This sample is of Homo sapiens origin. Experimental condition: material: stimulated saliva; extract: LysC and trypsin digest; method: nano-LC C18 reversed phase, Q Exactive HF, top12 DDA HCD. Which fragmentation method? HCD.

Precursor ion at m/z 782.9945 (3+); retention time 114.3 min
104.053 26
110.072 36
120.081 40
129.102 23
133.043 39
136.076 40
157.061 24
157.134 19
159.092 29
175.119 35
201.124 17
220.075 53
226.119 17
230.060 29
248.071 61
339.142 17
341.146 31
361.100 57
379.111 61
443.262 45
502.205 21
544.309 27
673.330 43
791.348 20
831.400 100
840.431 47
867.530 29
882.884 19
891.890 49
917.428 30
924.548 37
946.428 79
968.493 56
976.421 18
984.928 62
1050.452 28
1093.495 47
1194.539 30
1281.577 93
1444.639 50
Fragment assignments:
  104.05 imm M
  110.07 imm H
  120.08 imm F
  133.04 a1
  136.08 imm Y
  159.09 imm W
  175.12 y1
  220.08 a2
  230.06 b2-H2O
  248.07 b2
  339.14 int. GGSH
  361.10 b3-H2O
  379.11 b3
  673.33 y5
  791.35 y13++
  831.40 y7
  882.88 y16-H2O++
  891.89 y16++
  946.43 y8
  976.42 y17-NH3++
  984.93 y17++
  1050.45 y18++
  1093.50 y9
  1194.54 y10
  1281.58 y11
  1444.64 y12
Proposed peptides:
- C[Carbamidomethyl]SMWGGSHYSTFDGTSYTFR	near certain, 99%
Calculated monoisotopic mass: 2345.9470 Da | Protein match: Mucin-5B (MUC5B, Q9HC84) | Location: 5075-5094 | Observed mass: 2345.962 Da